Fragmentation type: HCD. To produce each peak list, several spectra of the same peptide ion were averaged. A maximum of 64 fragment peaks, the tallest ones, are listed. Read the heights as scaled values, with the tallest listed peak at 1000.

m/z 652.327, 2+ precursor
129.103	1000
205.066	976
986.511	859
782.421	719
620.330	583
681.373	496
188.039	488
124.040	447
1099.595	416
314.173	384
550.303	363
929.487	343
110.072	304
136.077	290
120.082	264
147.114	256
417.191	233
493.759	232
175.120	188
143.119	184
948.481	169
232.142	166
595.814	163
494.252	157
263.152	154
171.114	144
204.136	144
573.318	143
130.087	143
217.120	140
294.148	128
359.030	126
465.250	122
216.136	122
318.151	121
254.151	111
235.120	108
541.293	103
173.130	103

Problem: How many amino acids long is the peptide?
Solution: It has 12 residues.

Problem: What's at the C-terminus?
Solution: Arginine (R)

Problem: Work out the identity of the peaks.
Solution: 120.082 [imm(F)]; 136.077 [imm(Y)]; 143.119 [LG-CO internal]; 171.114 [LG internal]; 175.120 [y1]; 205.066 [b2]; 232.142 [y2]; 254.151 [b3-CH4SO]; 318.151 [b3]; 465.250 [y8(2+)]; 493.759 [y9(2+)]; 494.252 [y9(2+) M+1]; 541.293 [y10-H2O(2+)]; 550.303 [y10(2+)]; 620.330 [p-CH4SO(2+)]; 681.373 [y6]; 782.421 [y7]; 929.487 [y8]; 986.511 [y9]; 1099.595 [y10]

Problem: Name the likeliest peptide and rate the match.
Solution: GM[+15.9949]LGFTGTYKGR
Assignment confidence: 99%
Lower-ranked matches: none

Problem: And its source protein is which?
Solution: Purine nucleoside phosphorylase DeoD-type (deoD, P0ABP8), residues 45 to 56.

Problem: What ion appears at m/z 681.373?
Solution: The ion y6 gives the peak at m/z 681.373; it corresponds to the last 6 residues (GTYKGR), charge 1+.

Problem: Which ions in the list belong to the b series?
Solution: b2 and b3.